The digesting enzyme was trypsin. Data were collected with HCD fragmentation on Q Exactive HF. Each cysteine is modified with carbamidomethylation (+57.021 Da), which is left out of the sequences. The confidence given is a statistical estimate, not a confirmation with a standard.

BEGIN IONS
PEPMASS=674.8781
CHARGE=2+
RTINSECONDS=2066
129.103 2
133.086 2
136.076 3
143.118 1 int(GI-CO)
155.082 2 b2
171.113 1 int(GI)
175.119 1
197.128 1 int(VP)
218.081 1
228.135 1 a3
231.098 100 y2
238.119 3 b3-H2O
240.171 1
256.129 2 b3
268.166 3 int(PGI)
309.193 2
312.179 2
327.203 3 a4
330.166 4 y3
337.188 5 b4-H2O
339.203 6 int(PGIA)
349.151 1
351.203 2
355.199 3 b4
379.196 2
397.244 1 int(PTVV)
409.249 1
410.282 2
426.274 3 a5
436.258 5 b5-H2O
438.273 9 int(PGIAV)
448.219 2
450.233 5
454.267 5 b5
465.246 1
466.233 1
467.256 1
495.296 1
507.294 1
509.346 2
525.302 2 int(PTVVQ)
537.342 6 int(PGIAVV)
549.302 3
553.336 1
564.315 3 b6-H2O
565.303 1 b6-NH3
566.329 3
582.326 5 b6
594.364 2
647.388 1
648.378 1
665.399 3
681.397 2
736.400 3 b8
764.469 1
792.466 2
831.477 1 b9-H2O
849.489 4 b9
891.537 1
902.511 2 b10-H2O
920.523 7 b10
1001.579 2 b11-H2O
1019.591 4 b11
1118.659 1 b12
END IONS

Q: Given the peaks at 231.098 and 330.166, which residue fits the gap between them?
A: Observed 99.068, residue mass 99.068, matched to valine (V).

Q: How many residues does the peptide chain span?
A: 14 residues long.

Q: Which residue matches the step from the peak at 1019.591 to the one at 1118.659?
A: Gap: 99.068 | Match: valine (V) | Residue mass: 99.068

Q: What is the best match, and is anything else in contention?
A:
  GPTVVQPGIAVVPD | 0.99

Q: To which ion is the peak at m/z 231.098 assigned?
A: The peak at m/z 231.098 comes from y2, that is, the last 2 residues (PD), charge 1+.

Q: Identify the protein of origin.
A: Alpha-2-HS-glycoprotein (AHSG, A0A452RLE3, Ursus americanus), residues 263 to 276; number of other genes with the same peptide: 1.

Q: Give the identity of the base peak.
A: What appears at m/z 231.098 is y2, namely the last 2 residues (PD), charge 1+.